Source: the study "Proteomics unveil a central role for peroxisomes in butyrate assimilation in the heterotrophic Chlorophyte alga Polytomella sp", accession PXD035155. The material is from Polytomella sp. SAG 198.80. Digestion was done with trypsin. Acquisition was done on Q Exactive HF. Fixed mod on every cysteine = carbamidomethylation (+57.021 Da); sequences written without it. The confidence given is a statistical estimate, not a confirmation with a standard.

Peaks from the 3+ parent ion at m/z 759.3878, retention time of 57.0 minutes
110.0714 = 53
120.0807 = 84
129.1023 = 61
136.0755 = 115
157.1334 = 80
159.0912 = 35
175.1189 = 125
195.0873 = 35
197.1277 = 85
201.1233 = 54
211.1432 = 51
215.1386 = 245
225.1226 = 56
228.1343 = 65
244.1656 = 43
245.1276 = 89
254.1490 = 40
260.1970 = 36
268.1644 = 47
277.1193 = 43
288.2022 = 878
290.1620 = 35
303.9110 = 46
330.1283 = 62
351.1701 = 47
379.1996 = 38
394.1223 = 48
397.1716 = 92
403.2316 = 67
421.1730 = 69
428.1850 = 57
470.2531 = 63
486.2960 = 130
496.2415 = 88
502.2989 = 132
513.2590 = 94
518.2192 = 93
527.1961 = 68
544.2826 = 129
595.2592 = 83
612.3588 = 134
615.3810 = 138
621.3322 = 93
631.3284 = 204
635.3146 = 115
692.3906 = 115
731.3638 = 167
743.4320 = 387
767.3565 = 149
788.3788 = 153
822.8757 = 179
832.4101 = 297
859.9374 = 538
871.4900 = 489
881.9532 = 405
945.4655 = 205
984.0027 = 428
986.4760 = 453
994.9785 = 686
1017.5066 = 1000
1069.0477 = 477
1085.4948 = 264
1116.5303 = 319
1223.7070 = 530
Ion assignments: 175.1189 y1, 215.1386 a2, 225.1226 b2-18, 228.1343 int(VQ), 254.1490 int(PGV), 288.2022 y2, 397.1716 b4-18, 403.2316 y3, 496.2415 b5-18, 502.2989 y4, 612.3588 y11^2+, 615.3810 y5, 731.3638 y13^2+, 743.4320 y6, 871.4900 y7, 881.9532 y16^2+, 1017.5066 y19^2+, 1223.7070 y11
Shortlist:
#1 ELGDVSTLAEPGVVQQLVDLR with a potassium ion in place of a proton (+37.956 Da); the site is not settled: 90%
Neutral mass: 2275.142 Da